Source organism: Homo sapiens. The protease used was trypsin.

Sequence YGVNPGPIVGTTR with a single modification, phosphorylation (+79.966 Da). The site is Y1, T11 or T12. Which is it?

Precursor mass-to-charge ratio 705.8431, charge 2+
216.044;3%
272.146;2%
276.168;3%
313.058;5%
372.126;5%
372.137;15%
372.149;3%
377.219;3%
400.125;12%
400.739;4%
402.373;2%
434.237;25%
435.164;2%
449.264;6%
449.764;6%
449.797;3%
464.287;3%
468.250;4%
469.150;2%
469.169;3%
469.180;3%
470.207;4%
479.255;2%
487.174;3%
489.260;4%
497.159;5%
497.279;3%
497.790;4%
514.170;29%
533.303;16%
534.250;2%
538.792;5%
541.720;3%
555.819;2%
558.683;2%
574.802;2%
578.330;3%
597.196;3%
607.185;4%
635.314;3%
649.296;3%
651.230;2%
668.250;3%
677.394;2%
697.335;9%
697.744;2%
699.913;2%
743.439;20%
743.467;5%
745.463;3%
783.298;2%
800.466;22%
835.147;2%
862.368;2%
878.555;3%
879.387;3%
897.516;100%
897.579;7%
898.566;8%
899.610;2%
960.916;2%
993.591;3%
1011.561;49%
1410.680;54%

Checked against b4 at 514.170, y9 at 897.516 and y10 at 1011.561: Y1 fits, no fit for T11. Supporting ion data: b4 at 514.170, y9 at 897.516 and y10 at 1011.561. Fit: Y1, not T12. Y(ph)GVNPGPIVGTTR, with Y1 as the site.

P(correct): 99%
Peak annotations: 216.044 a1, 276.168 y2, 372.137 a3, 377.219 y3, 400.125 b3, 400.739 y8++, 434.237 y4, 449.264 y9++, 449.764 y9++ isotope, 464.287 int. PGPIV, 497.279 y10-H2O++, 514.170 b4, 533.303 y5, 555.819 y11++, 651.230 b6-NH3, 668.250 b6, 697.335 prec-NH3++, 743.439 y7, 800.466 y8, 897.516 y9, 1011.561 y10, 1410.680 prec